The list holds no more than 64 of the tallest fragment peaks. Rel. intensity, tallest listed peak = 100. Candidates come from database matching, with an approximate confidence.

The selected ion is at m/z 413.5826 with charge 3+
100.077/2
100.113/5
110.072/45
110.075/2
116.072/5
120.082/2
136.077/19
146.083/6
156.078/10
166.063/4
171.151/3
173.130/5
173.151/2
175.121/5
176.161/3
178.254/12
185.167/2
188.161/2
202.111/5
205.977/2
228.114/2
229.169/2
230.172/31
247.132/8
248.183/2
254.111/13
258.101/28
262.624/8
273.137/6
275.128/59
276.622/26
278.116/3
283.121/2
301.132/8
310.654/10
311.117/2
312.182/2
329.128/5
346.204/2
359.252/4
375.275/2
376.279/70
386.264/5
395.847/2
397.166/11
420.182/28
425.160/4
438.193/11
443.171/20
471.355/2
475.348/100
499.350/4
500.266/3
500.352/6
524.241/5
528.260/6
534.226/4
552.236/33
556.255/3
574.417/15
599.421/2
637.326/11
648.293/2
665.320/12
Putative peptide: HHYNLVVK(tmt) (0.99)
PTMs: a TMT 6/10/11-plex tag on K8; Chemical formula: C55[13C]4H92N15[15N]O13; Calculated monoisotopic mass: 1237.7134 Da; Precursor error: +10.1 ppm; Matched intensity: 70%; Source protein: Methyltransferase type 12 (Dhaf_4464, B8FVR5); Species: Desulfitobacterium hafniense
Peak annotations: 110.072: imm. H | 136.077: imm. Y | 230.172: cleaved tag | 247.132: a2 | 273.137: internal HY-CO | 275.128: b2 | 276.622: b4^2+ | 278.116: internal YN | 301.132: internal HY | 359.252: y1-NH3 | 376.279: y1 | 420.182: b3-H2O | 438.193: b3 | 475.348: y2 | 524.241: a4 | 528.260: internal HYNL | 534.226: b4-H2O | 552.236: b4 | 574.417: y3 | 637.326: a5 | 648.293: b5-NH3 | 665.320: b5

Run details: Sample from Desulfitobacterium hafniense DCB-2. enzyme=trypsin. The measurements used Orbitrap Fusion Lumos as the mass spectrometer and HCD for fragmentation.